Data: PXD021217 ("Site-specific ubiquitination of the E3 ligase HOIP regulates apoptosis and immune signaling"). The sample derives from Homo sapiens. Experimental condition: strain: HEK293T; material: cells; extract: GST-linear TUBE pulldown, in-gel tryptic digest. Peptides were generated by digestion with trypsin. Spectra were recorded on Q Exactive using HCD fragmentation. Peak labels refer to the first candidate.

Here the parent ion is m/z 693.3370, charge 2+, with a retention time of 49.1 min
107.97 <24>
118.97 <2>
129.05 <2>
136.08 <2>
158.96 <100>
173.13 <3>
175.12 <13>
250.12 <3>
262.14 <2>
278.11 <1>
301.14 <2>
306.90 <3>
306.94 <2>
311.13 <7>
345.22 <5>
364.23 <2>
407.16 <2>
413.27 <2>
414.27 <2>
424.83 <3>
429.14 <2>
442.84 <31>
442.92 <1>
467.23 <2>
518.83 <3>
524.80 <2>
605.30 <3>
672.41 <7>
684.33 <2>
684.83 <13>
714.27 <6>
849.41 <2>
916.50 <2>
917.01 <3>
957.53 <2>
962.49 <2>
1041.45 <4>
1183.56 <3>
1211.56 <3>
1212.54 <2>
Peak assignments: 175.12 y1; 345.22 y3; 672.41 y6; 957.53 y9; 278.11 b2; 429.14 b3; 714.27 b6; 1041.45 b9; 1211.56 b11; 250.12 a2; 1183.56 a11; 684.33 precursor-H2O^2+; 684.83 precursor-NH3^2+; 136.08 imm Y
Top candidate: NYELGDVVEAVR with a sodium ion in place of a proton (+21.982 Da) (unlocalised) [0.40] / other [0.60]
Observed mass: 1384.659 Da